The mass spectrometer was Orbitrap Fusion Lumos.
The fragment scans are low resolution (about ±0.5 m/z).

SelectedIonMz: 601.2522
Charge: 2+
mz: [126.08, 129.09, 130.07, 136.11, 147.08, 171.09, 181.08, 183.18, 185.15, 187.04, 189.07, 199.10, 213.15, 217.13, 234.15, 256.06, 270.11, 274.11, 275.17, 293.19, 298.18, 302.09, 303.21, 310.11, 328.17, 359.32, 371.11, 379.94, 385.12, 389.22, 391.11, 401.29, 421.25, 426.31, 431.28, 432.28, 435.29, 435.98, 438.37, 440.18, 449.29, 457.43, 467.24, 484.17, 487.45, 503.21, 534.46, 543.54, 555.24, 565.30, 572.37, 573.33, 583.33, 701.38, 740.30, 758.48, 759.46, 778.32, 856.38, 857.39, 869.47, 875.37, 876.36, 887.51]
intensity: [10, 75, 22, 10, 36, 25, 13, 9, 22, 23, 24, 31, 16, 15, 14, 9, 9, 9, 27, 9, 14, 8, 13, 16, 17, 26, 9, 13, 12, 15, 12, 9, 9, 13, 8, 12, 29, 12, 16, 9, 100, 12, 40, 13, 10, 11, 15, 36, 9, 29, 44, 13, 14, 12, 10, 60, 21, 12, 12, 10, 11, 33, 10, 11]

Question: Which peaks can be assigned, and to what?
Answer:
  147.08 y1
  275.17 y2
  555.24 y4
  856.38 y7
  217.13 b2
  129.09 y1-18
  457.43 y4-98
  572.37 y5-98
  701.38 y6-98
  758.48 y7-98
  887.51 y8-98
  199.10 b2-18
  328.17 b3-18
  385.12 b4-18
  189.07 a2
  573.33 y5-98 isotope
  759.46 y7-98 isotope

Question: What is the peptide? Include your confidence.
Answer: ESEGEDS[Phospho]LKK (firm, 99%)

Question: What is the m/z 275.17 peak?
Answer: The ion y2 gives the peak at m/z 275.17; it corresponds to the last 2 residues (KK), charge 1+.